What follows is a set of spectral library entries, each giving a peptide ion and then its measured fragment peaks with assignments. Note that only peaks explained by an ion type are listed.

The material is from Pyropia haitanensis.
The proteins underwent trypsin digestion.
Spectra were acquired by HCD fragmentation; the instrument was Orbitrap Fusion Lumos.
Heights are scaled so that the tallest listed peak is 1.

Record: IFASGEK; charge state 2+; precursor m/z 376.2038
84.081; 0.05 immonium K-NH3
86.096; 1.00 immonium L/I
102.055; 0.03 immonium E
120.080; 0.77 immonium F
129.102; 0.33 y1-H2O
130.086; 0.15 y1-NH3
147.113; 0.38 y1
159.076; 0.08 internal AS
187.071; 0.10 internal GE
191.117; 0.15 internal FA-CO
219.114; 0.12 internal FA
233.165; 0.52 a2
258.144; 0.17 y2-H2O
261.157; 0.07 b2
274.102; 0.12 internal SGE
276.154; 0.11 y2
315.164; 0.05 y3-H2O
333.178; 0.38 y3
420.211; 0.70 y4
473.234; 0.07 y5-H2O
491.248; 0.82 y5
638.317; 0.82 y6
Confidence in the match: 99%